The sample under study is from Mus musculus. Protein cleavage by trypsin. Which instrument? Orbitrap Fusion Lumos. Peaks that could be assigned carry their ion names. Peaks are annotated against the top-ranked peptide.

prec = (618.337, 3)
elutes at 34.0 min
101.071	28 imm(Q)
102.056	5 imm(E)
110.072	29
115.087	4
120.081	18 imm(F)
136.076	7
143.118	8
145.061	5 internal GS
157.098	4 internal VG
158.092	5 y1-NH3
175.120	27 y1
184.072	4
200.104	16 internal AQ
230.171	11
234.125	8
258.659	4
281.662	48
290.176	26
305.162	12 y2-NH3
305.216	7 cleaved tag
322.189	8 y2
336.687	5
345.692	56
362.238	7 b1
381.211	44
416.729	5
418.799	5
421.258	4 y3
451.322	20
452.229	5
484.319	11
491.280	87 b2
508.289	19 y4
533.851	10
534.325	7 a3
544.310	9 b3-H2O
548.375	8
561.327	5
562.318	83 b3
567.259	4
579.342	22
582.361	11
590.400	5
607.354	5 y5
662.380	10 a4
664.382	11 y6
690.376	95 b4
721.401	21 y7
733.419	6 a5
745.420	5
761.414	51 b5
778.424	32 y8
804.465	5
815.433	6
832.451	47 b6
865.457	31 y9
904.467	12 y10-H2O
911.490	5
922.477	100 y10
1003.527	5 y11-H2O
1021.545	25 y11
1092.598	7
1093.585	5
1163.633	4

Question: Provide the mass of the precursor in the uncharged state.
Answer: The m/z less the proton mass (1.00728), all multiplied by 3, is 1851.989 Da.

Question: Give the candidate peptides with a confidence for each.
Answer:
- (tmtpro)-GEAQAAVGSGGGVSVFR, probability 0.99

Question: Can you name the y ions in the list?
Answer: y1, y2, y3, y4, y5, y6, y7, y8, y9, y10 and y11.

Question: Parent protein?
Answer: Kelch repeat and BTB domain-containing protein 11 (Kbtbd11, Q8BNW9), residues 518 to 534.

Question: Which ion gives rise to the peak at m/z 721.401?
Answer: Peak at m/z 721.401, assigned y7: the last 7 residues (GGVSVFR), charge 1+.

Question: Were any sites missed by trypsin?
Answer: No site was missed.